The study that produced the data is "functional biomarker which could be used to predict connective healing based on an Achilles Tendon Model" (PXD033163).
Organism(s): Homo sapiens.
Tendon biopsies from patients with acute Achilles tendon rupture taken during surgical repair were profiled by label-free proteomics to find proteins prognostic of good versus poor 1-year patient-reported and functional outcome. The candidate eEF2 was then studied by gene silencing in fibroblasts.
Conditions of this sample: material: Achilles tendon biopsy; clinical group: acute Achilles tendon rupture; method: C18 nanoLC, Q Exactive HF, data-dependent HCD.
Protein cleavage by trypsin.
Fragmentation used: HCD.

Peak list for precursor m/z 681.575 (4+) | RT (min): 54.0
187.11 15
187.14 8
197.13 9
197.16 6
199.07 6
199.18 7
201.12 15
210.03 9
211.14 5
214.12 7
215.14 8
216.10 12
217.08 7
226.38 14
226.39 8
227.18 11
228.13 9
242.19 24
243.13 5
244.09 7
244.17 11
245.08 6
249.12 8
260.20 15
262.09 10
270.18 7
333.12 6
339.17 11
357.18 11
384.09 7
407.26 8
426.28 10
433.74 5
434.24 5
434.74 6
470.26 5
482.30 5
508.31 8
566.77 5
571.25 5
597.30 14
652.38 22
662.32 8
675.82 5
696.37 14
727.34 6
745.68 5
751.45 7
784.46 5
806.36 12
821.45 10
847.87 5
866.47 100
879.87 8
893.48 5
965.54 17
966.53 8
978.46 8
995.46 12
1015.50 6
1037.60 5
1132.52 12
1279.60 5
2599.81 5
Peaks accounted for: 260.20 -> y2 +LK, 407.26 -> y3 +F, 508.31 -> y4 +T, 995.46 -> y8, 1132.52 -> y9 +H, 566.77 -> y9^2, 1279.60 -> y10 +F, 675.82 -> y11^2 +A, 806.36 -> y13^2 +C[Carbamidomethyl]T, 879.87 -> y14^2 +M[Oxidation], 270.18 -> b2 +[Carbamidomethyl]-LV, 426.28 -> b3 +R, 652.38 -> b5 +PE, 751.45 -> b6 +V, 866.47 -> b7 +D, 433.74 -> b7^2, 965.54 -> b8 +V, 847.87 -> y14-CH4SO^2, 242.19 -> a2, 216.10 -> internal NE-CO, 244.09 -> internal NE, 249.12 -> internal TF, 262.09 -> internal C[Carbamidomethyl]T, 333.12 -> internal C[Carbamidomethyl]TA, 434.24 -> b7^2 13C
Best hit: [Carbamidomethyl]-LVRPEVDVM[Oxidation]C[Carbamidomethyl]TAFHDNEETFLK, 0.70